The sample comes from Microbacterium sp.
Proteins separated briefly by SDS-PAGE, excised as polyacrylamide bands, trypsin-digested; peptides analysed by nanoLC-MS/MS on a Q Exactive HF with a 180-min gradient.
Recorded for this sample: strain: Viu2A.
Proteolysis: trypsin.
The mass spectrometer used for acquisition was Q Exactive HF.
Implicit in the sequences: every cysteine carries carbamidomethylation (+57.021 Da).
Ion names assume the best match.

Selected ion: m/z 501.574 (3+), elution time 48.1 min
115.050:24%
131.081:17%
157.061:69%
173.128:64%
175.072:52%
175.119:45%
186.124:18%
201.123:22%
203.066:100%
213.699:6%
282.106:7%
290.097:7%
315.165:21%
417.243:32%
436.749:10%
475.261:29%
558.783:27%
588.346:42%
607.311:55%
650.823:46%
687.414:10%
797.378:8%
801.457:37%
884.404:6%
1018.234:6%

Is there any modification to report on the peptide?
None.

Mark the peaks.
{"175.119": "y1 +R", "417.243": "y3 +IE", "436.749": "y7^2", "558.783": "y9^2 +DE", "607.311": "y10^2 +P", "650.823": "y11^2 +S", "203.066": "b2 +SD", "290.097": "b3 +S", "175.072": "a2"}

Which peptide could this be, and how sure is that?
SDSPDEIRADIER - 99%

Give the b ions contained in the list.
b2 and b3.